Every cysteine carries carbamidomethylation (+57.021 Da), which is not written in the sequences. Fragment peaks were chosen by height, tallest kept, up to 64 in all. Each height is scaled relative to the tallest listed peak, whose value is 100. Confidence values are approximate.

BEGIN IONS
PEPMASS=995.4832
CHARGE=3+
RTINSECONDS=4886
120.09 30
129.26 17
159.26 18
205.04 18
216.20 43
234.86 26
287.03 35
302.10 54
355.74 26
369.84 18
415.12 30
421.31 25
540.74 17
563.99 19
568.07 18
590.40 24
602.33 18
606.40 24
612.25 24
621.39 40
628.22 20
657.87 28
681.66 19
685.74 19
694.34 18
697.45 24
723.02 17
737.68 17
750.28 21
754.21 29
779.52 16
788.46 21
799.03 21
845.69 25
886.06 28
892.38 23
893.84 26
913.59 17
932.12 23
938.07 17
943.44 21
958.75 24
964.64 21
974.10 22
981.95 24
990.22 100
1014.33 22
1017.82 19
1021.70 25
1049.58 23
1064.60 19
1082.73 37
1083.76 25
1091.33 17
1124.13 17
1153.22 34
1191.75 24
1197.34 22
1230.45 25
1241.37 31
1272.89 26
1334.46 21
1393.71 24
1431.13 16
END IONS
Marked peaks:
y2+ +DA 205.04
y3+ +P 302.10
y7+ 779.52
y8+ +L 892.38
y10+ +AT 1064.60
y14+ 1393.71
y14++ 697.45
y21++ 1082.73
b2+ +(+43.01)-DG 216.20
b3+ +A 287.03
b4+ +Q 415.12
b14++ 723.02
b23++ 1153.22
y19-H2O++ 964.64
y23-H2O++ 1191.75
b13++ or a7+ 694.34
Imm-F 120.09
Hits:
- (+43.01)-DGAQLGHVMSNSFGFGGTNATLVLKHPDA | 70%
- anything else | 30%
Observed mass: 2983.428 Da

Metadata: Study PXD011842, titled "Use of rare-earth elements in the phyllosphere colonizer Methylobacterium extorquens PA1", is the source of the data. Sample organism: Methylorubrum extorquens PA1. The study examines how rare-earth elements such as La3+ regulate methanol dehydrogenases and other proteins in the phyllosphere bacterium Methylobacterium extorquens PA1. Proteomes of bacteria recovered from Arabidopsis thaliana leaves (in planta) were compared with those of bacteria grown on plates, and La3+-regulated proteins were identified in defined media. Proteolytic enzyme: trypsin. Fragment spectra were generated by HCD and measured on Orbitrap Fusion. The fragment scans are low resolution (about ±0.5 m/z).